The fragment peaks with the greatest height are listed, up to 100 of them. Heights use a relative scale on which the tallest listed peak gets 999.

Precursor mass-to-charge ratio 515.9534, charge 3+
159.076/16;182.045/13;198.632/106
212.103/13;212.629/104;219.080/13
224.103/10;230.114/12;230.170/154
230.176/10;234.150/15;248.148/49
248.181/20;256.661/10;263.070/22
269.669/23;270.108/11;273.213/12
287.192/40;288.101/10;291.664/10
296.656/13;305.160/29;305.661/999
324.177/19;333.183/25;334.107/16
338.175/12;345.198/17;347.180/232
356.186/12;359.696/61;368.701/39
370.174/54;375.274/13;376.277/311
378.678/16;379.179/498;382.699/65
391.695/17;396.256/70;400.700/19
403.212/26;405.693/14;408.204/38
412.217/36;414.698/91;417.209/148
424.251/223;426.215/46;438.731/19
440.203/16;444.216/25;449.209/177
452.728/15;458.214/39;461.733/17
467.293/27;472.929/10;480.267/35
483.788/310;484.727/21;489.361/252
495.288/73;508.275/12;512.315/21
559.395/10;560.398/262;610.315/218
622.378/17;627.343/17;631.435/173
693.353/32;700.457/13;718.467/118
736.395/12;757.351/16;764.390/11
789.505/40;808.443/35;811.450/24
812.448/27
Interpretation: [+229.1629]-GHADM[+15.9949]ASAALK[+229.1629]
Confidence in the match: 99%
Next best: nothing close
PTMs: a TMT 6/10/11-plex tag on the N-terminus, oxidation on M5 and a TMT 6/10/11-plex tag on K11; Chemical formula: C60[13C]8H114N16[15N]2O20S; Explained intensity: 71%; Species: Rattus norvegicus; Neutral mass: 1544.838 Da; Residues the ladder does not order: none
Matched peaks: 376.277 (y1) | 489.361 (y2) | 560.398 (y3) | 631.435 (y4) | 718.467 (y5) | 789.505 (y6) | 287.192 (b1) | 424.251 (b2) | 212.629 (b2(2+)) | 495.288 (b3) | 248.148 (b3(2+)) | 610.315 (b4) | 305.661 (b4(2+)) | 757.351 (b5) | 379.179 (b5(2+)) | 414.698 (b6(2+)) | 458.214 (b7(2+)) | 700.457 (y5-18) | 296.656 (b4-18(2+)) | 693.353 (b5-64) | 370.174 (b5-18(2+)) | 764.390 (b6-64) | 405.693 (b6-18(2+)) | 449.209 (b7-18(2+)) | 484.727 (b8-18(2+)) | 396.256 (a2) | 467.293 (a3) | 159.076 (int(AS)) | 212.103 (int(ASA-18)) | 219.080 (int(M[+15.9949]A)) | 230.114 (int(ASA)) | 263.070 (int(DM[+15.9949])) | 334.107 (int(ADM[+15.9949])) | 230.170 (cleaved tag)

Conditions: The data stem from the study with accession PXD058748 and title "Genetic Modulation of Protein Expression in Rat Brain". The sample was sourced from Rattus norvegicus. Experimental condition: material: whole brain. Digest: trypsin. Instrument and fragmentation method: Orbitrap Fusion, HCD.